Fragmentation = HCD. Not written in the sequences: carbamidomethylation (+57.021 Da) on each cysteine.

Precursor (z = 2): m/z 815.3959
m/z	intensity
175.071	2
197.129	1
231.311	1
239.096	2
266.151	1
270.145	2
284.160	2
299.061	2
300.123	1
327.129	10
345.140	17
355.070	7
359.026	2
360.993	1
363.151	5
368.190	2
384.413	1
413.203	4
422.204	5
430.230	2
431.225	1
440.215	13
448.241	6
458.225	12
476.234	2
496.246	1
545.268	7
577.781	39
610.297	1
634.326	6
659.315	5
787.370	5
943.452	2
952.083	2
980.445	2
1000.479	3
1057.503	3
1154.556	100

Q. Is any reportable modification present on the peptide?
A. No.

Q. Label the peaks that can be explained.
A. 545.268: y5; 659.315: y6; 787.370: y7; 943.452: y9; 1000.479: y10; 1057.503: y11; 1154.556: y12; 577.781: y12++; 634.326: y13++; 175.071: b2; 363.151: b4; 476.234: b5; 345.140: b4-H2O; 458.225: b5-H2O; 448.241: a5; 368.190: internal-PGGGV

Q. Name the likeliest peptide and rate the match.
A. SSSTLPGGGVQNPSADR (prob. 99%)